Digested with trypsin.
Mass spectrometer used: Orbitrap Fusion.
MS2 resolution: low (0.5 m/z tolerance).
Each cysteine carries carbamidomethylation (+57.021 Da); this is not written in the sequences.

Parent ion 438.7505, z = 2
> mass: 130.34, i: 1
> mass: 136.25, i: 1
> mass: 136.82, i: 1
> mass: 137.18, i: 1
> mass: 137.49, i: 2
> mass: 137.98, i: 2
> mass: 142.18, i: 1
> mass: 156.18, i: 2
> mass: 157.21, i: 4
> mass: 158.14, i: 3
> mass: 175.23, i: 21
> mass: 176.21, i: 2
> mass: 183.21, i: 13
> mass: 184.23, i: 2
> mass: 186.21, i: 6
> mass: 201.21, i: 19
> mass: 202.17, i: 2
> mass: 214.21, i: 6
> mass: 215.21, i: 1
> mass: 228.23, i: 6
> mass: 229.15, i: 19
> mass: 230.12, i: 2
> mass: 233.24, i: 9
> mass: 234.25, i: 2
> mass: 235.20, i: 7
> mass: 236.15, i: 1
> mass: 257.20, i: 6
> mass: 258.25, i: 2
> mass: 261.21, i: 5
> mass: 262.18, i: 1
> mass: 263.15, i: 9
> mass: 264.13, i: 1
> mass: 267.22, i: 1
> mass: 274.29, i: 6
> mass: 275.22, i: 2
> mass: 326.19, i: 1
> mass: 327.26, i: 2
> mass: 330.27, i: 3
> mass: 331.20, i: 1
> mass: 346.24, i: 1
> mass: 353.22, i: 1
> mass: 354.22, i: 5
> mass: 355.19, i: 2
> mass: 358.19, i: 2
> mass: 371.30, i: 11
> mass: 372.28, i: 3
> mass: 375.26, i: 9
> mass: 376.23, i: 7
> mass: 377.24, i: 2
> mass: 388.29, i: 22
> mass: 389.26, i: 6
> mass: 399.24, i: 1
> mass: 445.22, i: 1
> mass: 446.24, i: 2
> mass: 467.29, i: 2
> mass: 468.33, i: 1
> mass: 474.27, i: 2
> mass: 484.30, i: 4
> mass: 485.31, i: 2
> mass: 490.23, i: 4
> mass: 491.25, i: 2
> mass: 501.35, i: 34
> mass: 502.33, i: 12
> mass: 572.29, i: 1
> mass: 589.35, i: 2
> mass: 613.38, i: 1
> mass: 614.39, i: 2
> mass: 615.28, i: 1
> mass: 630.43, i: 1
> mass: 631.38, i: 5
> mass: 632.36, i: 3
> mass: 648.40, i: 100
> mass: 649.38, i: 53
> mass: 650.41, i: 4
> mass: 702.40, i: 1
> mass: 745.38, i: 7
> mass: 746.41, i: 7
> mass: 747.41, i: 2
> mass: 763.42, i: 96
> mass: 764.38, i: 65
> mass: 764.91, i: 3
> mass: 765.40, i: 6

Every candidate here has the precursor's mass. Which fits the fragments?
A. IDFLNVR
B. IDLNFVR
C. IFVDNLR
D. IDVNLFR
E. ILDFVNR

A, peptide IDFLNVR. b and y ions matched to peaks: 9 for A, 6 for B, 5 for C, 6 for D and 5 for E.

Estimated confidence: very high
Peak annotations:
- 648.40: y5+
- 763.42: y6+
- 649.38: y5+ M+1
- 501.35: y4+
- 388.29: y3+
- 175.23: y1+
- 201.21: a2+
- 229.15: b2+
- 502.33: y4+ M+1
- 371.30: y3-NH3+
- 376.23: b3+
- 746.41: y6-NH3+
- 745.38: y6-H2O+
- 274.29: y2+
- 389.26: y3+ M+1
- 257.20: y2-NH3+
- 631.38: y5-NH3+
- 484.30: y4-NH3+
- 157.21: y1-H2O+
- 372.28: y3-NH3+ M+1
- 632.36: y5-NH3+ M+1
- 747.41: y6-NH3+ M+1
- 377.24: b3+ M+1
- 485.31: y4-NH3+ M+1